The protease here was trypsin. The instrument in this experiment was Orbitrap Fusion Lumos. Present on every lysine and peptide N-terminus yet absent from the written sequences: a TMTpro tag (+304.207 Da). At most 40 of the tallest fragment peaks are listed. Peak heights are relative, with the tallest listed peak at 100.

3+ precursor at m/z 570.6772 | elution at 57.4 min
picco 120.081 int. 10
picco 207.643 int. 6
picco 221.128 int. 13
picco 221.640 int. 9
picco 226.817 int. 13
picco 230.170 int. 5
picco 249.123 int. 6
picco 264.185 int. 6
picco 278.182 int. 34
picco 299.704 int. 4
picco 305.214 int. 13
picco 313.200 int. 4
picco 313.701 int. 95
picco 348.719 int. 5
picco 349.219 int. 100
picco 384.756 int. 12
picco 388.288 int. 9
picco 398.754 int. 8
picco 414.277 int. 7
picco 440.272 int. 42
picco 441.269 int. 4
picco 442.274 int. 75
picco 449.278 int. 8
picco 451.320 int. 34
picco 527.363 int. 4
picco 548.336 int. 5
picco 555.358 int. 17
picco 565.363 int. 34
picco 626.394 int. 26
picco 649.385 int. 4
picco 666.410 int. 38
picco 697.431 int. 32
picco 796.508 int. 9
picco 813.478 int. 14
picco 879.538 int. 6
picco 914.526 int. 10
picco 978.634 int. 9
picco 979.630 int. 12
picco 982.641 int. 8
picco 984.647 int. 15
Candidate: HIAAVTFTNK
Posterior probability: 99%
Modified residues: only the fixed ones
Theoretical neutral mass: 1709.0121 Da
Error: -1.4 ppm
Assigned peaks: 451.32 (y(1)+) | 565.36 (y(2)+) | 666.41 (y(3)+) | 813.48 (y(4)+) | 914.53 (y(5)+) | 442.27 (b(1)+) | 221.64 (b(1)++) | 555.36 (b(2)+) | 278.18 (b(2)++) | 626.39 (b(3)+) | 313.70 (b(3)++) | 697.43 (b(4)+) | 349.22 (b(4)++) | 398.75 (b(5)++) | 449.28 (b(6)++) | 548.34 (y(2)-NH3+) | 649.39 (y(3)-NH3+) | 879.54 (b(6)-H2O+) | 440.27 (b(6)-H2O++) | 414.28 (a(1)+) | 527.36 (a(2)+) | 221.13 (int. TF-CO) | 249.12 (int. TF) | 120.08 (immonium F) | 305.21 (tag ion)